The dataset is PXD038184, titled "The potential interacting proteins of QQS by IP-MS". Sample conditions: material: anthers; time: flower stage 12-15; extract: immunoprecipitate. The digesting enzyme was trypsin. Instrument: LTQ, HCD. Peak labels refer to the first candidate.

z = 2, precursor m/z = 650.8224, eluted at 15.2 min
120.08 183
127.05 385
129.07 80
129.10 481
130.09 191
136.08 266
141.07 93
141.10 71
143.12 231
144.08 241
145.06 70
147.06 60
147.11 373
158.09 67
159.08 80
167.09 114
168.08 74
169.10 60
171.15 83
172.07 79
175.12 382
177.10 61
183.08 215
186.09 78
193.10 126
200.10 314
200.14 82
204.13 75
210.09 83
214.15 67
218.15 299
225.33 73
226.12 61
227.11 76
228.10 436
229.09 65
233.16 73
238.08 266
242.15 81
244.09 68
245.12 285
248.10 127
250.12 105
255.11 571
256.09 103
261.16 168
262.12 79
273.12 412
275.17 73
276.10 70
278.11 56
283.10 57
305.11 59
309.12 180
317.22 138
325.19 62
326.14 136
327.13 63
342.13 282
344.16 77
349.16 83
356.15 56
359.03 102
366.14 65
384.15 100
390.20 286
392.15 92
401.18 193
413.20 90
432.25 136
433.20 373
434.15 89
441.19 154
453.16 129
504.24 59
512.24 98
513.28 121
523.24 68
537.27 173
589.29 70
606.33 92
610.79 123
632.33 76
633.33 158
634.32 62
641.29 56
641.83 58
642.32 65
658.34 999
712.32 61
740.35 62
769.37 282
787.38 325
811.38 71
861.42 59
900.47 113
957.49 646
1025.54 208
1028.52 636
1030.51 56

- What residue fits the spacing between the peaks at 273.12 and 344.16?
  That is a gap of 71.04, so it matches alanine (A) (residue mass 71.04).

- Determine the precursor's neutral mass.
  1299.630 Da [(m/z − 1.00728) × 2].

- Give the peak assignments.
  y1 +K at 147.11, y2 +A at 218.15, y3 +V at 317.22, y4 +D at 432.25, y6 +PE at 658.34, y7 +E at 787.38, y8 +I at 900.47, y9 +G at 957.49, y10 +A at 1028.52, b1 +[+57.0215]-N at 172.07, b2 +T at 273.12, b3 +A at 344.16, b4 +G at 401.18, y1-H2O at 129.10, y1-NH3 at 130.09, y2-H2O at 200.14, y7-H2O at 769.37, b2-H2O at 255.11, b2-NH3 at 256.09, b3-H2O at 326.14, b3-NH3 at 327.13, b4-NH3 at 384.15, a1 at 144.08, a2 at 245.12, int. AG at 129.07, int. AGI at 242.15, int. PED at 342.13, int. PEDV at 441.19, int. PEDVA at 512.24

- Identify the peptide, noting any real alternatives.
  [+57.0215]-NTAGIEPEDVAK
Match probability: 0.85